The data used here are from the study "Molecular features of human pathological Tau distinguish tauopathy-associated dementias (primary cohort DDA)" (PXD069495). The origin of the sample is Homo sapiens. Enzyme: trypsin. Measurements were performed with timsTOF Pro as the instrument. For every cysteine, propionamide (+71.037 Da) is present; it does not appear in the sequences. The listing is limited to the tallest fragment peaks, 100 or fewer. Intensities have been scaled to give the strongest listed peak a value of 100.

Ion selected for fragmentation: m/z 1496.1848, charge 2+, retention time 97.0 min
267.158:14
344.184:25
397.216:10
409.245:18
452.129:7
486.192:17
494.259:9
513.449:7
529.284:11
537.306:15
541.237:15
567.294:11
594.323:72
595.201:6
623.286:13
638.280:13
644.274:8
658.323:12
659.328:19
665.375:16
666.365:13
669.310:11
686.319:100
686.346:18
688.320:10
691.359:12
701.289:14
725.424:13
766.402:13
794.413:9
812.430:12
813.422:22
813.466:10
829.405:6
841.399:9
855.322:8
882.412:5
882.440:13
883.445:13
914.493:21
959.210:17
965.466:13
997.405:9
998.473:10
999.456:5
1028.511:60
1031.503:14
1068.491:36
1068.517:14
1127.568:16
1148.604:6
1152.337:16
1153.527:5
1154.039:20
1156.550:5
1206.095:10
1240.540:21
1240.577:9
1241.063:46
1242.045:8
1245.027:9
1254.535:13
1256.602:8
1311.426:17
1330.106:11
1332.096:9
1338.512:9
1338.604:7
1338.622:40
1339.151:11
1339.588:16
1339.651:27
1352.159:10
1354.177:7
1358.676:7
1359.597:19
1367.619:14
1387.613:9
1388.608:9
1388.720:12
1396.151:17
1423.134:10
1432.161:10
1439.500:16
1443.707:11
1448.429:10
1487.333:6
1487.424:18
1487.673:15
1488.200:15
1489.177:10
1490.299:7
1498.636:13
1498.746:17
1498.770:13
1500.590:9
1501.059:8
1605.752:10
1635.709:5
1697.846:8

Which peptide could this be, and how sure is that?
DSLPVCPVDASGCFTTEVTDFAGQYVK, probability 99%

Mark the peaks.
409.25 y3 +YVK, 537.31 y4 +Q, 594.32 y5 +G, 812.43 y7 +FA, 1028.51 y9 +TD, 1127.57 y10 +V, 1256.60 y11 +E, 1605.75 y14 +FTT, 1153.53 y21++, 1240.58 y22++ +C, 1338.62 y24++ +PV, 686.32 b6, 882.44 b8 +PV, 1068.49 b10 +DA, 1339.65 y12-H2O, 1330.11 y24-NH3++, 494.26 b5-H2O, 658.32 a6, 1487.67 parent-NH3++, 567.29 int. PVCPV, 883.45 b8 M+1

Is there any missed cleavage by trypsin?
No.

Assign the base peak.
m/z 686.319: b6, the first 6 residues (DSLPVC), charge 1+.